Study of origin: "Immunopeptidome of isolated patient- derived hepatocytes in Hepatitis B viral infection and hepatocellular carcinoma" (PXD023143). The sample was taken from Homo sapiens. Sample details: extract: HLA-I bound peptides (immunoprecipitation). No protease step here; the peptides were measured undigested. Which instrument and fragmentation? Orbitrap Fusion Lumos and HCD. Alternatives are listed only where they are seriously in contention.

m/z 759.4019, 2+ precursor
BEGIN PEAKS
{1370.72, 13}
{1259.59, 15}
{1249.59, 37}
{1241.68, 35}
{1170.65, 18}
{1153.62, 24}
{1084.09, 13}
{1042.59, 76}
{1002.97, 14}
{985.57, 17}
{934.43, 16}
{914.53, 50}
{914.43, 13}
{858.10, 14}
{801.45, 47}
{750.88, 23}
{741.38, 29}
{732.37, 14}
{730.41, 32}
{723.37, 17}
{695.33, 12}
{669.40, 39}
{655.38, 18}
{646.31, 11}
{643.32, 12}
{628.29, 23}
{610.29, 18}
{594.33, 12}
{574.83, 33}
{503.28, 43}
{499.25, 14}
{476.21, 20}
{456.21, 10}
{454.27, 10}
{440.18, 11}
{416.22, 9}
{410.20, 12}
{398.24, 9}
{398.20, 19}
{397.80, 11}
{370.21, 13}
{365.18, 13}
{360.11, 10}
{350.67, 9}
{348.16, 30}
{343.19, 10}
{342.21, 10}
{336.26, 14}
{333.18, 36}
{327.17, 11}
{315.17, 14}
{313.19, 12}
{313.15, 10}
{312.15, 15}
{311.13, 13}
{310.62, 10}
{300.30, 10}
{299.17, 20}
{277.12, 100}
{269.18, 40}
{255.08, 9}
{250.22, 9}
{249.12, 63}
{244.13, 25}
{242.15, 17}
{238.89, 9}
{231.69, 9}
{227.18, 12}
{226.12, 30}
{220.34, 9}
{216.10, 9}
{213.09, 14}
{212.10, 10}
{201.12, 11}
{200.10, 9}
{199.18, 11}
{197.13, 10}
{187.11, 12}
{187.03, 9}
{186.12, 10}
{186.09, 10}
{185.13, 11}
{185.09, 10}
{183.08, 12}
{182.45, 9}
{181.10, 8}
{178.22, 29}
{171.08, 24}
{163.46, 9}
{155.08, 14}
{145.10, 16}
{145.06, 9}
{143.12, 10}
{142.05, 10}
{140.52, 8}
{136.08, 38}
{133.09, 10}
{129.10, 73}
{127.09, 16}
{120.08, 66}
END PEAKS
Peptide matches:
1. FEAQGALANIAVDKA | 99%
Modifications: none
Chemical formula: C67H108N18O22
Monoisotopic mass: 1516.7886 Da
Mass error: +0.5 ppm
Intensity explained: 40%
Cleavages seen: 10 of 14
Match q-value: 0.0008
From protein: HLA class II histocompatibility antigen, DR alpha chain (HLA-DRA, P01903)
Residues: 79-93
Organism: Homo sapiens
Measured neutral mass: 1516.789 Da
Order not shown by the fragments: N9-I10, A11-V12, D13-A15
Peaks accounted for: 333.18 is y3 | 503.28 is y5 | 730.41 is y7 | 801.45 is y8 | 914.53 is y9 | 985.57 is y10 | 1042.59 is y11 | 1170.65 is y12 | 1241.68 is y13 | 1370.72 is y14 | 277.12 is b2 | 348.16 is b3 | 476.21 is b4 | 201.12 is y2-NH3 | 315.17 is y3-H2O | 1153.62 is y12-NH3 | 249.12 is a2 | 242.15 is int(GAL) | 299.17 is int(LAN) | 313.19 is int(GALA) | 343.19 is int(VDK) | 370.21 is int(QGAL) | 398.24 is int(NIAV) | 120.08 is immonium F